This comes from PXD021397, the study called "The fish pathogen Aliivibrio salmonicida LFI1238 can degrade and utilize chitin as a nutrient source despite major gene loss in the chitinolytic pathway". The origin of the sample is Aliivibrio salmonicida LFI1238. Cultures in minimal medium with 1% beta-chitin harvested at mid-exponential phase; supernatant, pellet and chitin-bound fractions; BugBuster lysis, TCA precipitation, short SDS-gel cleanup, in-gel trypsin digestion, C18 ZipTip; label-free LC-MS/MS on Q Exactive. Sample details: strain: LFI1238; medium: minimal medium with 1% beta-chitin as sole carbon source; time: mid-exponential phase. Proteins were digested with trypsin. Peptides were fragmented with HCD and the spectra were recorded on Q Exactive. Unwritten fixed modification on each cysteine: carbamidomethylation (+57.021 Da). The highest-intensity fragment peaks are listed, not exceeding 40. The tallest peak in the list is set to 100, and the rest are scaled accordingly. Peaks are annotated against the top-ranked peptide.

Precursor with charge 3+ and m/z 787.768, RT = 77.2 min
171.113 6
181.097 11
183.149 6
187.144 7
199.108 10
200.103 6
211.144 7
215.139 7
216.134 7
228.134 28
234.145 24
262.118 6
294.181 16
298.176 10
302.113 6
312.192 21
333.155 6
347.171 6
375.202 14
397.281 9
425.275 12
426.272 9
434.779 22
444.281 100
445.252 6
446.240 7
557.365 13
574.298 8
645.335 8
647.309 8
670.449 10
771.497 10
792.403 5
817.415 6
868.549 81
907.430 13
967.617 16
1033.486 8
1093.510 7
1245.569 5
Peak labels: 444.281 -> y4+, 868.549 -> y8+, 228.134 -> b2+, 234.145 -> y2+, 434.779 -> y8++, 312.192 -> PTL internal, 967.617 -> y9+, 294.181 -> PTL-H2O internal, 375.202 -> b3+, 907.430 -> b8+, 557.365 -> y5+, 425.275 -> PTLL internal, 181.097 -> PT-H2O internal, 771.497 -> y7+, 298.176 -> VPT internal, 670.449 -> y6+, 199.108 -> PT internal, 426.272 -> y4-H2O+, 645.335 -> b6+, 574.298 -> b5+, 215.139 -> TI internal, 1093.510 -> b9+, 211.144 -> LP internal, 216.134 -> y2-H2O+, 187.144 -> TI-CO internal, 446.240 -> b4+, 171.113 -> PT-CO internal, 347.171 -> FAQ internal, 333.155 -> NFA internal, 200.103 -> AQ internal, 183.149 -> LP-CO internal, 302.113 -> DW internal, 262.118 -> NF internal, 792.403 -> b7+
Top candidate: INFAQAFDWSTIVPTLLPLSK
ID confidence: 99%
Formula: C113H173N25O30 | Calculated mass: 2360.2780 Da | Backbone bonds with an ion: 15 of 20 | Stretches of unproven order: I1-N2, S10-I12, P18-L19, S20-K21
Another precursor seems to contribute: VTFLGAGSAGCGIAEAIIAQMVSEGISDAQAR (4+), giving 445.252 -> y4+, 647.309 -> y6+, 817.415 -> y8+, 1033.486 -> y10+